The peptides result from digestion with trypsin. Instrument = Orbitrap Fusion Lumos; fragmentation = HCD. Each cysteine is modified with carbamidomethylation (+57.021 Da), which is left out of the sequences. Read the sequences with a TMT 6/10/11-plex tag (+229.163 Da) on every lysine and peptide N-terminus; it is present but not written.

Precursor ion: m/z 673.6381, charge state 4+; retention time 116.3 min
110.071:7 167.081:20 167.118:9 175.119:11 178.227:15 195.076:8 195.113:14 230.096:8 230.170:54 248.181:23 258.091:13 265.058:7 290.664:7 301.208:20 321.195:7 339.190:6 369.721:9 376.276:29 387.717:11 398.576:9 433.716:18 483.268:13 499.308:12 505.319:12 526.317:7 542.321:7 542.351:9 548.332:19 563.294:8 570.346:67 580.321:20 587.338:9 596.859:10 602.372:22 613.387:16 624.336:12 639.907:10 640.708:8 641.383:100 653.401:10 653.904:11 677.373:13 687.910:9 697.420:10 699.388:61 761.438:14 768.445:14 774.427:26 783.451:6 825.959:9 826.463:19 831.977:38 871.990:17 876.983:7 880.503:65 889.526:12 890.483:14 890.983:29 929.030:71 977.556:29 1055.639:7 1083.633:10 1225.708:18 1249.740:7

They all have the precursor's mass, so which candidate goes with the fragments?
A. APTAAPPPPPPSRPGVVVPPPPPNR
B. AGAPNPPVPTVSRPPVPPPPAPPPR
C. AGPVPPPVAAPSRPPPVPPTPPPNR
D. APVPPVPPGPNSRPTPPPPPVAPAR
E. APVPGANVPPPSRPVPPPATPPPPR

APTAAPPPPPPSRPGVVVPPPPPNR, option A. Counting the matched b and y ions gives 19 for A, 5 for B, 5 for C, 3 for D and 2 for E.

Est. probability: 99%
Ions assigned: 167.12 is internal-PP-28, 175.12 is y1, 195.11 is internal-PP, 230.17 is whole tag, 290.66 is y5^2, 301.21 is b1, 339.19 is y6^2, 387.72 is y7^2, 483.27 is y4, 499.31 is b3, 542.35 is a4, 563.29 is y5-17, 570.35 is b4, 580.32 is y5, 587.34 is y17^3, 613.39 is a5, 641.38 is b5, 677.37 is y6, 774.43 is y7, 783.45 is y15^2, 831.98 is y16^2, 871.99 is y17-17^2, 880.50 is y17^2, 929.03 is y18^2, 977.56 is y19^2, 1225.71 is y12